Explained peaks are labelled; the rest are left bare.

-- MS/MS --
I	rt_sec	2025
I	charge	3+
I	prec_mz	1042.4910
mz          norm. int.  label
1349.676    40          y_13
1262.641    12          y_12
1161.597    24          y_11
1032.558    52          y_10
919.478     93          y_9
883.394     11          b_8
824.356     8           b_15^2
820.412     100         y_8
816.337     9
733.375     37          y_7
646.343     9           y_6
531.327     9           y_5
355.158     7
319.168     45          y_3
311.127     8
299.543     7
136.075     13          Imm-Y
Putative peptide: EM(+15.99)ATHSPLSGQIDYTESTEIVSSDLVGSR (prob. 90%)
Modifications: oxidation on M2; Calculated mass: 3124.4507 Da; Precursor mass error: +0.2 ppm; Intensity explained: 94%; Backbone bonds with an ion: 12 of 28; From protein: Glyceraldehyde 3-phosphate dehydrogenase (VC_A0843, Q9KLA3); Taxon: Vibrio cholerae

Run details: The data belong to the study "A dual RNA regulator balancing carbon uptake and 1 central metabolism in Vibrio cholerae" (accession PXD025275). The sample was obtained from Vibrio cholerae O1 biovar El Tor str. N16961. Sample details: material: cell lysate immunoprecipitate; genotype: wild type with SPA-tagged vcdP over-expression plasmid; treatment: anti-FLAG pull-down; medium: LB; time: mid-log phase. Proteolytic enzyme: trypsin. Note that the data were acquired on Q Exactive Plus with HCD fragmentation.